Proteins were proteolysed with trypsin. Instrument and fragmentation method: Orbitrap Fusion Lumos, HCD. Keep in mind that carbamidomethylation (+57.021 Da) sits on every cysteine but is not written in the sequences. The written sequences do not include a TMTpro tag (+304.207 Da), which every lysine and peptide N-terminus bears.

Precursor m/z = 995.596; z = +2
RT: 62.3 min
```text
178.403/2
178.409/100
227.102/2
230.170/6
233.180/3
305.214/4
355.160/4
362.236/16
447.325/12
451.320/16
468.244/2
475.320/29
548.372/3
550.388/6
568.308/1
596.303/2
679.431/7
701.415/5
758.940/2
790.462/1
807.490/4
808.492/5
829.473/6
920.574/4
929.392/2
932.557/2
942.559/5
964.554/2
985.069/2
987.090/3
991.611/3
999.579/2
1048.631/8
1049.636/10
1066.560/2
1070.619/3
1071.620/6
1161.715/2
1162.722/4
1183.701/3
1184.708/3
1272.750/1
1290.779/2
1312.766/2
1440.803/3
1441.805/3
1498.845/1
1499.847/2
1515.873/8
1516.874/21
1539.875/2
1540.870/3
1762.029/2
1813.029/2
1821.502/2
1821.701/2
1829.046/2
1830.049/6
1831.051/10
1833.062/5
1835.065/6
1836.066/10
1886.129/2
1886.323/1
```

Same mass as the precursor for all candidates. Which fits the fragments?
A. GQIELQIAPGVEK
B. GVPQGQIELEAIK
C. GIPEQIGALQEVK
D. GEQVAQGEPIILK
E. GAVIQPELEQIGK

Pick C, GIPEQIGALQEVK. The matched b and y ions number 4 for A, 3 for B, 19 for C, 3 for D and 5 for E.

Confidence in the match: firm
Peak identities:
451.320: y_1
550.388: y_2
679.431: y_3
807.490: y_4
920.574: y_5
991.611: y_6
1048.631: y_7
1161.715: y_8
1515.873: y_11
362.236: b_1
475.320: b_2
701.415: b_4
829.473: b_5
942.559: b_6
999.579: b_7
1070.619: b_8
1183.701: b_9
1440.803: b_11
1539.875: b_12
790.462: y_4-17
1272.750: y_9-17
1498.845: y_11-17
447.325: a_2
987.090: precursor-17^2+
355.160: internal-PEQ
468.244: internal-IPEQ
596.303: internal-PEQIGA
305.214: tag ion
1049.636: y_7 M+1
1184.708: b_9 M+1
1441.805: b_11 M+1
1499.847: y_11-17 M+1
1540.870: b_12 M+1